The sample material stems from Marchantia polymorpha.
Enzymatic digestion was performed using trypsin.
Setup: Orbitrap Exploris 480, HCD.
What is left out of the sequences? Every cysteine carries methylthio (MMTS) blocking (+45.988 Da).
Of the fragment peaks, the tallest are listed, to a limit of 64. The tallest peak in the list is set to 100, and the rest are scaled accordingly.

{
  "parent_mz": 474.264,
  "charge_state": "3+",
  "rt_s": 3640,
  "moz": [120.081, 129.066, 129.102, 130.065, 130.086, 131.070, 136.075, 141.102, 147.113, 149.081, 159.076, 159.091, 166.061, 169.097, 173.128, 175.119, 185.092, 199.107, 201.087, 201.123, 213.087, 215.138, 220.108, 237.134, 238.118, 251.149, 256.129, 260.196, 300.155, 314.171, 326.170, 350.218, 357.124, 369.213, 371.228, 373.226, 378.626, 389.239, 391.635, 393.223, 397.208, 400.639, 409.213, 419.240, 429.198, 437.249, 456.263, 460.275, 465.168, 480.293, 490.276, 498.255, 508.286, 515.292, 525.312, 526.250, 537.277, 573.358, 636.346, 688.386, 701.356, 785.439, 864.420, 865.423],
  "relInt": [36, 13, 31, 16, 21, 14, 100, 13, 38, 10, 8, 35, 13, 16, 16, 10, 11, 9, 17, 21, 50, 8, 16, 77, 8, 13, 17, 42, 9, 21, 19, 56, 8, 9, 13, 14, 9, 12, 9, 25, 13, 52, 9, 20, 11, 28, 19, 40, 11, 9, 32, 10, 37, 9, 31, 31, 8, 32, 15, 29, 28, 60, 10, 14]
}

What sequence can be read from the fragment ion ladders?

Precursor m/z = 474.264, charge = 3+, neutral mass = 1419.770 Da.

y ladder, starting at 19.018 for water plus a proton, read from the C-terminus:
y1 147.113: +128.095 = K
y2 260.196: +113.083 = L/I
y3 389.239: +129.043 = E
y4 460.275: +71.036 = A
y5 573.358: +113.083 = L/I
y6 688.386: +115.028 = D
y7 785.439: +97.053 = P
Subtracting the last y ion from MH+: 635.34 = an open gap

Here is the b series, read from the N-terminus and starting from a proton (1.007):
b2 237.134: +236.127 = tentatively H + V, order unknown
b3 350.218: +113.084 = L/I
b4 437.249: +87.031 = S
b5 508.286: +71.037 = A
b6 636.346: +128.060 = Q

Sequence with mass gaps: [236.127]LSAQPDLAELK. Read L as L or I.

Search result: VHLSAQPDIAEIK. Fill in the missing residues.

- VH: calculated 236.127, observed 236.127
The peptide's calculated mass is 1419.772 Da.

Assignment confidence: confident, 99%
Peaks accounted for:
129.10  y1-H2O
130.09  y1-NH3
147.11  y1
159.08  int. SA
173.13  int. LS-CO
185.09  int. PD-CO
201.09  int. AE
201.12  int. LS
213.09  int. PD
237.13  b2
251.15  int. HL
260.20  y2
300.16  int. DIA
314.17  int. IAE
326.17  int. PDI
350.22  b3
371.23  y3-H2O
389.24  y3
393.22  y7(2+)
397.21  int. PDIA
419.24  b4-H2O
429.20  int. DIAE
437.25  b4
460.28  y4
480.29  a5
490.28  b5-H2O
508.29  b5
526.25  int. PDIAE
573.36  y5
636.35  b6
688.39  y6
785.44  y7